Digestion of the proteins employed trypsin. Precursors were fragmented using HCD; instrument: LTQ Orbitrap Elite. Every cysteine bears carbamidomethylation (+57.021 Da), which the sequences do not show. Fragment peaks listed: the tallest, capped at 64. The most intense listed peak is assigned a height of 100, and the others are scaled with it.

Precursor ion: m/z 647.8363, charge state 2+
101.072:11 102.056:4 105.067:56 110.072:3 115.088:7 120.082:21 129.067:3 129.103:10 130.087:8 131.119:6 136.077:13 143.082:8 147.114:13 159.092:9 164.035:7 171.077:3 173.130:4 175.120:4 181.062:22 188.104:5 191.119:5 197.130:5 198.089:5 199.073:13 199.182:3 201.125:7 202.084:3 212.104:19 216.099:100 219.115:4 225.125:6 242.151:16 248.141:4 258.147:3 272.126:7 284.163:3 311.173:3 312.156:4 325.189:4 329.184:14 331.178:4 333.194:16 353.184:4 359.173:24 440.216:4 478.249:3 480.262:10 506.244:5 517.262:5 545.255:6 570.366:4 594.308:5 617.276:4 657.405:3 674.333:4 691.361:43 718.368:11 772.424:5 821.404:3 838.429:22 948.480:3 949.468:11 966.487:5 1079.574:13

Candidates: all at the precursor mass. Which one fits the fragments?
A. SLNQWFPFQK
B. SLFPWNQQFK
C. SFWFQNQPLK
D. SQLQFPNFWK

The answer is SQLQFPNFWK, option D. b and y ions matched to peaks: 2 for A, 2 for B, 1 for C and 10 for D.

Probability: 0.99
Marked peaks:
101.072 → Q immonium
120.082 → F immonium
129.103 → y1-18
130.087 → y1-17
147.114 → y1
159.092 → W immonium
188.104 → a2
198.089 → b2-18
199.073 → b2-17
212.104 → PN internal
216.099 → b2
242.151 → QL internal
311.173 → b3-18
312.156 → b3-17
329.184 → b3
333.194 → y2
359.173 → FPN internal
440.216 → b4-17
480.262 → y3
506.244 → FPNF internal
545.255 → PNFW internal
594.308 → y4
674.333 → y5-17
691.361 → y5
821.404 → y6-17
838.429 → y6
949.468 → y7-17
966.487 → y7
1079.574 → y8